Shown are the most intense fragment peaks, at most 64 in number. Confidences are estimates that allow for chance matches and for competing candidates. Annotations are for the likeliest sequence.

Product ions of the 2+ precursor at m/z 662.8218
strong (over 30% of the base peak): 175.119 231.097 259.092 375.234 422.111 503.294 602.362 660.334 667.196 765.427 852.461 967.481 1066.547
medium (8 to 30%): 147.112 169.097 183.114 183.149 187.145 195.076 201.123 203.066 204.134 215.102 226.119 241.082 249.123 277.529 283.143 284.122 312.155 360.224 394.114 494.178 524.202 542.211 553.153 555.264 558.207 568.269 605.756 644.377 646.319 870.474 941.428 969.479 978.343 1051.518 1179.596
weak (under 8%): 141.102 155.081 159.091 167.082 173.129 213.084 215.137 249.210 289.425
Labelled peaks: 175.119 (y1 +R) | 375.234 (y3 +SL) | 503.294 (y4 +Q) | 602.362 (y5 +V) | 765.427 (y6 +Y) | 852.461 (y7 +S) | 967.481 (y8 +D) | 1066.547 (y9 +V) | 259.092 (b2 +EE) | 241.082 (b2-18) | 542.211 (b5-18) | 231.097 (a2) | 173.129 (internal-SL-28) | 183.114 (internal-SL-18) | 201.123 (internal-SL) | 203.066 (internal-DS) | 215.102 (internal-VD)
Top hit: EEVDSYVQSLR (prob. 99%)
Mods: none
Molecular formula: C56H89N15O22
Monoisotopic mass: 1323.6307 Da
Precursor mass error: -1.2 ppm
Intensity explained: 50%
Cleavages seen: 8 of 10
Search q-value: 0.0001
Protein: FHA domain-containing protein (B9G79_12875, A0A1Z3NAB8)
Position in protein: 228-238
Measured neutral mass: 1323.629 Da
Order taken from the database: S9-L10

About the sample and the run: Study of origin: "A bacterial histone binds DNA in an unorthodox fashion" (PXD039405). The sample: organism: Bdellovibrio bacteriovorus; material: cells; extract: whole cell extract; method: Q Exactive, HCD, 120 min gradient. Protein cleavage by trypsin. Frag. method: HCD.